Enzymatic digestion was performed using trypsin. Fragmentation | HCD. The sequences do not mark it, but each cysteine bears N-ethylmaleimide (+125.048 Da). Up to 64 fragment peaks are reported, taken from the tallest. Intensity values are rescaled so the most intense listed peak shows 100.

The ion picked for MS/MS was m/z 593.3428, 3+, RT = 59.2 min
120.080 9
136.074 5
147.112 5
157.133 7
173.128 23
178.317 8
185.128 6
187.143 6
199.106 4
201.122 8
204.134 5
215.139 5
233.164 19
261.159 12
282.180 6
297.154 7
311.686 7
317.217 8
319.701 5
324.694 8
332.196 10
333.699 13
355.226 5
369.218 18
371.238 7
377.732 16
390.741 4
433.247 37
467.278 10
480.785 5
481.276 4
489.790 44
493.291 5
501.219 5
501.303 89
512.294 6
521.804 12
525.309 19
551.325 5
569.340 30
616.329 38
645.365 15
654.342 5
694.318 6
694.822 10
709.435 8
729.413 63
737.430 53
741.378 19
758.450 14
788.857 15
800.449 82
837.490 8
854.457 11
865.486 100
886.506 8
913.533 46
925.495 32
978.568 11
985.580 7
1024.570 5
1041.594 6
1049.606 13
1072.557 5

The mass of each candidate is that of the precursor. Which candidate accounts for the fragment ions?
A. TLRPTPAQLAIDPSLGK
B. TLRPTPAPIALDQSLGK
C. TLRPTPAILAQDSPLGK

Final answer: A, TLRPTPAQLAIDPSLGK. The counts of b and y ions that match are 21 for A, 10 for B and 12 for C.

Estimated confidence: 99%
Annotation:
  147.11 y1
  157.13 internal LA-CO
  173.13 internal SL-CO
  185.13 internal LA
  187.14 a2
  199.11 internal PT
  201.12 internal SL
  204.13 y2
  215.14 b2
  297.15 internal PAQ
  317.22 y3
  324.69 b6-H2O++
  333.70 b6++
  369.22 b7++
  371.24 b3
  433.25 b8++
  480.79 b9-H2O++
  481.28 b9-NH3++
  489.79 b9++
  501.30 y5
  512.29 y10-H2O++
  525.31 b10++
  551.33 b5-H2O
  569.34 b5
  616.33 y6
  709.44 a7
  729.41 y7
  737.43 b7
  800.45 y8
  837.49 a8
  865.49 b8
  913.53 y9
  978.57 b9
  1024.57 y10-NH3
  1041.59 y10
  1049.61 b10